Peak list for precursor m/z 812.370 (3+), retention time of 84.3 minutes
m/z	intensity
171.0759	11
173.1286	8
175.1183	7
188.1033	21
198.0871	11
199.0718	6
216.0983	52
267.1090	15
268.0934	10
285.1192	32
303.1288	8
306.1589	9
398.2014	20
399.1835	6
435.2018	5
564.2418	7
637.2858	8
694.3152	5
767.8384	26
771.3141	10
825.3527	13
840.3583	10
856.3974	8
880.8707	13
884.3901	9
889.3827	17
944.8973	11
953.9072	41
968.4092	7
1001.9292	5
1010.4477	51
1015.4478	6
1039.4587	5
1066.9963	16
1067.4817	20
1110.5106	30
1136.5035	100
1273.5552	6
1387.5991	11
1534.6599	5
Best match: NTSIIEQDFGGHPAQFEEEMR (0.99)
Mods: none; Formula: C104H155N29O37S; Explained intensity: 87%; Cleavages seen: 17 of 20; Measured neutral mass: 2434.088 Da
Fragment matches:
175.12,y1
188.10,a2
198.09,b2-H2O
199.07,b2-NH3
216.10,b2
285.12,b3-H2O
303.13,b3
306.16,y2
398.20,b4-H2O
399.18,b4-NH3
435.20,y3
564.24,y4
637.29,y10++
694.32,y12++
767.84,y13++
825.35,y14++
840.36,y6
880.87,y15-NH3++
884.39,b8-NH3
889.38,y15++
944.90,y16-H2O++
953.91,y16++
968.41,y7
1001.93,y17-NH3++
1010.45,y17++
1039.46,y8
1067.00,y18++
1110.51,y19++
1136.50,y9
1273.56,y10
1387.60,y12
1534.66,y13

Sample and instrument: Species listed for the study: Ramazzottius varieornatus and Hypsibius exemplaris. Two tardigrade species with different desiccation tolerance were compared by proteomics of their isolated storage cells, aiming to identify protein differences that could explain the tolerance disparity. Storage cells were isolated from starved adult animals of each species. Conditions of this sample: material: storage cells; treatment: starved 48 h. The protein sample was treated with trypsin for digestion. The fragmentation method was HCD, and the measurements were made on Orbitrap Exploris 480.